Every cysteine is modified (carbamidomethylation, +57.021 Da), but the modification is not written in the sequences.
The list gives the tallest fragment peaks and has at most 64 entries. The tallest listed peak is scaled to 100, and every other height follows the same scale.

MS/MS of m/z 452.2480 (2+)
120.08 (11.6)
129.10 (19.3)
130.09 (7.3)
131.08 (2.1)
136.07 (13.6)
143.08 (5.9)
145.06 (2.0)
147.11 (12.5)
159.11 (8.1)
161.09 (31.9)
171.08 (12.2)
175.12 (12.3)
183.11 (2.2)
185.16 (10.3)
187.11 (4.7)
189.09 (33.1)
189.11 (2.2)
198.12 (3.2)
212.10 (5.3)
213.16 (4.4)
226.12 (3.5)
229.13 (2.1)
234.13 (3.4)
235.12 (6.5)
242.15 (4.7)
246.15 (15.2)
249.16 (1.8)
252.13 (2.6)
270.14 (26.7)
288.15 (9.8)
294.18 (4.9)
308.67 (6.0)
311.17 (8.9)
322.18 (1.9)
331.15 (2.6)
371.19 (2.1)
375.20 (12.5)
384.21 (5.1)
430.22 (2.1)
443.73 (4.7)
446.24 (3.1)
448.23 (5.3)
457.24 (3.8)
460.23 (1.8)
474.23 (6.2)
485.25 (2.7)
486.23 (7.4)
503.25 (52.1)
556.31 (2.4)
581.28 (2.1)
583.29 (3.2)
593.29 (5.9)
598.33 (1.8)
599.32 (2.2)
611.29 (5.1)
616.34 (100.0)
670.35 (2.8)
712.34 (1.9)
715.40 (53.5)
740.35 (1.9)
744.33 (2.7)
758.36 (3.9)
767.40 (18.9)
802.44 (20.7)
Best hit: TSVLQEAR (0.99)
PTMs: none | Elemental formula: C37H66N12O14 | Precursor error: -0.8 ppm | Matched intensity: 68% | Bonds covered: 7 of 7 | Protein match: Probable coatomer subunit gamma (copg-1, Q22498) | Position in protein: 21-28 | Protein's organism: Caenorhabditis elegans | Measured neutral mass: 902.481 Da
Annotation: 175.12 is y1+ | 246.15 is y2+ | 375.20 is y3+ | 503.25 is y4+ | 252.13 is y4++ | 616.34 is y5+ | 308.67 is y5++ | 715.40 is y6+ | 802.44 is y7+ | 189.09 is b2+ | 288.15 is b3+ | 229.13 is y2-NH3+ | 486.23 is y4-NH3+ | 171.08 is b2-H2O+ | 270.14 is b3-H2O+ | 712.34 is b7-NH3+ | 161.09 is a2+ | 443.73 is p-NH3++ | 159.11 is int. SV-CO | 185.16 is int. VL-CO | 187.11 is int. SV | 213.16 is int. VL | 242.15 is int. LQ | 371.19 is int. LQE

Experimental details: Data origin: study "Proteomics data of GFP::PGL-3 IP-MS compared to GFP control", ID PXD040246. The origin of the sample is Caenorhabditis elegans. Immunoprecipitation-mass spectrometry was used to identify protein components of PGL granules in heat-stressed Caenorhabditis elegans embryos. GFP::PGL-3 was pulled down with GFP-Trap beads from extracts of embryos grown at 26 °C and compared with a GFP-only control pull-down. Sample conditions: material: embryos; treatment: heat stress (26 °C); extract: GFP-Trap immunoprecipitation. Peptides were produced with trypsin as the protease. Acquisition: HCD on Orbitrap Exploris 480.